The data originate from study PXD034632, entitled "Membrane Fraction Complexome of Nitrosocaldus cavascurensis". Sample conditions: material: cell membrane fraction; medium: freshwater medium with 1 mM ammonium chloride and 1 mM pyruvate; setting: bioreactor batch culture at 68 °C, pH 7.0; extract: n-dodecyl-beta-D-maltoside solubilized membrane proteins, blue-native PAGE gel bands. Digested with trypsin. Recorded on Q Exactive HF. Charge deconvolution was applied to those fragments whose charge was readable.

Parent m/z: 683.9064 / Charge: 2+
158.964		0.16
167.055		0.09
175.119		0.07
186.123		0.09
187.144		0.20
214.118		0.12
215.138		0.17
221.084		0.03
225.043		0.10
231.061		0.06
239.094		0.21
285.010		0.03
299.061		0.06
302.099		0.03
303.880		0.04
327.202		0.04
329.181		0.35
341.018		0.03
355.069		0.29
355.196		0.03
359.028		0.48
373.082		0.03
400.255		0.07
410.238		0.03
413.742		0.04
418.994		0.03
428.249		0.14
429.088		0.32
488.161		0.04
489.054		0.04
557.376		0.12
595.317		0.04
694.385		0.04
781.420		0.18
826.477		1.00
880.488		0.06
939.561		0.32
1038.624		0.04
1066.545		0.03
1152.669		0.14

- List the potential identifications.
  1. TINVLPGDVLAVR | 99%

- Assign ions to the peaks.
  175.12	y1
186.12	internal-NV-CO
187.14	a2
214.12	internal-NV
215.14	b2
327.20	internal-INV
329.18	b3
400.26	a4
410.24	b4-H2O
413.74	y8++
428.25	b4
557.38	y5
826.48	y8
939.56	y9
1038.62	y10
1152.67	y11

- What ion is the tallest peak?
  The annotation at m/z 826.477 is y8, which stands for the last 8 residues (PGDVLAVR), charge 1+.